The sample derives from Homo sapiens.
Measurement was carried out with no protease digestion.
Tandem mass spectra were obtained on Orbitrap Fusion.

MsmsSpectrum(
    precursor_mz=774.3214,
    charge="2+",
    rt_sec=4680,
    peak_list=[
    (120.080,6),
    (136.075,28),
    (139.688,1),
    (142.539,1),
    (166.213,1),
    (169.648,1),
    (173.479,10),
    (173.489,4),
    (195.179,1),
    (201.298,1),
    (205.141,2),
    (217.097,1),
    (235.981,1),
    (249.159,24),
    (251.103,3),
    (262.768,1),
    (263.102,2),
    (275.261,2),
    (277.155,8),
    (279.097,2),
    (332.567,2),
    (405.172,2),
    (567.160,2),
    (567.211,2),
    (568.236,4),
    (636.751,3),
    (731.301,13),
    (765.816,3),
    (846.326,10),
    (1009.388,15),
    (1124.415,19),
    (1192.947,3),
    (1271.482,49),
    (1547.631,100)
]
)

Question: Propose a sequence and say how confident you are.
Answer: YIFDYDYYRDD (confidence 99%)

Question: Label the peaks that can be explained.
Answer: 120.080 (imm F), 136.075 (imm Y), 249.159 (a(2)), 251.103 (internal DY-CO), 263.102 (internal FD), 277.155 (b(2)), 279.097 (internal DY), 405.172 (y(3)), 568.236 (y(4)), 731.301 (y(5)), 846.326 (y(6)), 1009.388 (y(7)), 1124.415 (y(8)), 1271.482 (y(9)), 1547.631 (parent)

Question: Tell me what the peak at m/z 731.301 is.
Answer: Peak at m/z 731.301, assigned y(5): the last 5 residues (YYRDD), charge 1+.

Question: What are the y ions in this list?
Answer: y3, y4, y5, y6, y7, y8 and y9.